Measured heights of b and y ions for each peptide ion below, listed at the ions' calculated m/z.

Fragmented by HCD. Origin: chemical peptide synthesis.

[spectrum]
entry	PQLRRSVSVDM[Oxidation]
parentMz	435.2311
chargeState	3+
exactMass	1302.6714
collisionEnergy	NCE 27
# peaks
166.05, 126 y1+; 226.12, 7 b2+; 281.08, 52 y2+; 326.21, 6 b5++; 369.72, 5 b6++;
419.26, 8 b7++; 462.77, 115 b8++; 495.30, 3 b4+; 512.31, 165 b9++; 539.79, 7 y9++;
569.82, 999 b10++; 603.82, 15 y10++

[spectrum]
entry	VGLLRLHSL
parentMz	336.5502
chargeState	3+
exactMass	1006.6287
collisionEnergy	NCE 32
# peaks
110.07, 999 imm H; 132.10, 514 y1+; 219.13, 372 y2+; 235.14, 63 y4++; 270.19, 76 b5++;
356.19, 115 y3+; 454.79, 120 y8++; 625.38, 273 y5+; 738.46, 423 y6+

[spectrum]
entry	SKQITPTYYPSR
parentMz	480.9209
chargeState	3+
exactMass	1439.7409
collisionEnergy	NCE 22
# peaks
175.12, 26 y1+; 180.11, 120 y3++; 216.13, 73 b2+; 261.64, 152 y4++; 279.67, 167 b5++;
328.19, 63 b6++; 343.17, 47 y5++; 344.19, 36 b3+; 359.20, 999 y3+; 378.72, 86 b7++;
393.69, 10 y6++; 442.22, 656 y7++; 457.28, 160 b4+; 460.25, 190 b8++; 492.74, 134 y8++;
522.27, 555 y4+; 541.78, 44 b9++; 558.32, 271 b5+; 613.31, 10 y10++; 655.38, 11 b6+;
677.36, 8 y11++; 685.33, 413 y5+; 756.43, 145 b7+; 786.38, 117 y6+; 883.43, 216 y7+;
919.49, 227 b8+; 984.48, 5 y8+; 1082.55, 24 b9+

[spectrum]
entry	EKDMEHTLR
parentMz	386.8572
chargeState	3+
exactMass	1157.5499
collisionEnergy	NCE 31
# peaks
175.12, 999 y1+; 263.66, 399 y4++; 288.20, 267 y2+; 389.25, 868 y3+; 393.70, 135 y6++;
451.21, 287 y7++; 526.31, 450 y4+; 655.35, 252 y5+; 786.39, 53 y6+; 901.42, 63 y7+

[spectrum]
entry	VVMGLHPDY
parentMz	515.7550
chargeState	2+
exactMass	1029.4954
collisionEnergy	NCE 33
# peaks
182.08, 58 y1+; 199.14, 500 b2+; 297.11, 22 y2+; 330.18, 5 b3+; 387.21, 10 b4+;
394.16, 274 y3+; 416.69, 18 y7++; 466.22, 5 y8++; 531.22, 164 y4+; 637.35, 7 b6+;
644.30, 24 y5+; 701.33, 287 y6+; 832.37, 999 y7+; 849.43, 6 b8+; 931.43, 179 y8+

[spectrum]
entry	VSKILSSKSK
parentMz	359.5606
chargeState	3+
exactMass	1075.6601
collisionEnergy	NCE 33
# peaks
147.11, 674 y1+; 187.11, 57 b2+; 234.14, 522 y2+; 271.19, 53 b5++; 315.20, 52 b3+;
362.24, 241 y3+; 428.29, 82 b4+; 445.79, 49 y8++; 449.27, 365 y4+; 489.30, 182 y9++;
536.30, 941 y5+; 649.39, 999 y6+; 762.47, 771 y7+